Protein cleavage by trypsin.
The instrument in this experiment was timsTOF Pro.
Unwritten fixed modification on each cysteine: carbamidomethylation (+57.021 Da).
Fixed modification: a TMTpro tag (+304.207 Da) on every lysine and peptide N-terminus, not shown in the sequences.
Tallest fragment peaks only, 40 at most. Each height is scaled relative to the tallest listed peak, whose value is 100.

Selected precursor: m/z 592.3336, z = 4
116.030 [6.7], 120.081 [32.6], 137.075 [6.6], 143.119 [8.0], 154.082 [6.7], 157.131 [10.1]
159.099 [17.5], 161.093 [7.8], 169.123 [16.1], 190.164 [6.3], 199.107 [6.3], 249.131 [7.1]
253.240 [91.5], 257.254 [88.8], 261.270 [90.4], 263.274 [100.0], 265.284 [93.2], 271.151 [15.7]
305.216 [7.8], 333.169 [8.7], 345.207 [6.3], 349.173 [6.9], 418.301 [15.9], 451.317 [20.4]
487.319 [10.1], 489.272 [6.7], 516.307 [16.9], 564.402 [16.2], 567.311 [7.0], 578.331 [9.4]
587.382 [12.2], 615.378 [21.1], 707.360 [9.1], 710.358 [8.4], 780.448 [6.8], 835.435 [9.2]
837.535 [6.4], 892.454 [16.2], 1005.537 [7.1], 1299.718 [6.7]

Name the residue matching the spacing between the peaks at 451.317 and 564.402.
Taking the difference yields 113.085, in agreement with leucine or isoleucine (L/I), residue mass 113.084.

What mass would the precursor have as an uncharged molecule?
2365.305 Da, found by subtracting 1.00728 from the m/z and multiplying the difference by 4.

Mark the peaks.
[(451.317, "y1"), (564.402, "y2"), (837.535, "y5"), (418.301, "b1"), (578.331, "b2"), (707.360, "b3"), (835.435, "b4"), (892.454, "b5"), (1005.537, "b6"), (615.378, "y9-H2O(2+)"), (305.216, "intact tag")]

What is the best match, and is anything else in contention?
LCEQGINPEALSSVIK
Reliability: confident

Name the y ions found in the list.
y1, y2 and y5.

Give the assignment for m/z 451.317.
m/z 451.317, ion y1, the last residue (K), charge 1+.

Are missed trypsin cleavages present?
Zero missed sites.

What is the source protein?
Mitotic spindle organizing protein 1 (A0A8C2L8P2), residues 56 to 71; number of other genes with the same peptide: 1.